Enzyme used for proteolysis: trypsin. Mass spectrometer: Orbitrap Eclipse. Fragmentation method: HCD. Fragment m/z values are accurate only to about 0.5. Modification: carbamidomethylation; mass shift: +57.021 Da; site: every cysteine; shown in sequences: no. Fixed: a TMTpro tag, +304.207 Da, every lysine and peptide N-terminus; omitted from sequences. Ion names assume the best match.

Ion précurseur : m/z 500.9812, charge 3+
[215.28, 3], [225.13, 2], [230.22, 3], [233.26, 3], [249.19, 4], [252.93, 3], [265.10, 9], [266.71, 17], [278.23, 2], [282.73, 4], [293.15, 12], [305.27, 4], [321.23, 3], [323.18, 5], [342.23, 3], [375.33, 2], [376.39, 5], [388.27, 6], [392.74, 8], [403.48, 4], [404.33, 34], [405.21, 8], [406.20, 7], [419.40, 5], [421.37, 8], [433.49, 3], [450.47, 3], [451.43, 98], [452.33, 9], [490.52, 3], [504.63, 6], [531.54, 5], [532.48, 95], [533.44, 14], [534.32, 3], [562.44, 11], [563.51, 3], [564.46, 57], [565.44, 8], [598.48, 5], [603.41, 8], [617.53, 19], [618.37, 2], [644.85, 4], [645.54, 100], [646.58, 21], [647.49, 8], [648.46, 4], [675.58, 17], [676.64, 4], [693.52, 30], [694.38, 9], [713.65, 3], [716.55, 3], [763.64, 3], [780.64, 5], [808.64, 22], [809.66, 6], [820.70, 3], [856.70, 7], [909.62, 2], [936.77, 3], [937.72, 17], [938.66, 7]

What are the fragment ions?
451.43 -> y1 +K, 564.46 -> y2 +L, 693.52 -> y3 +E, 856.70 -> y4 +Y, 404.33 -> b1 +V, 532.48 -> b2 +Q, 645.54 -> b3 +L, 808.64 -> b4 +Y, 937.72 -> b5 +E, 675.58 -> y3-H2O, 376.39 -> a1, 617.53 -> a3, 405.21 -> b1 isotope, 452.33 -> y1 isotope, 533.44 -> b2 isotope, 565.44 -> y2 isotope, 646.58 -> b3 isotope, 676.64 -> y3-H2O isotope, 694.38 -> y3 isotope, 809.66 -> b4 isotope, 938.66 -> b5 isotope

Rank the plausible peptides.
VQLYELK
Estimated confidence: fairly confident, 85%
Lower-ranked matches: LNLYELK (doubtful, 15%)

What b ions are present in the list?
b1, b2, b3, b4 and b5.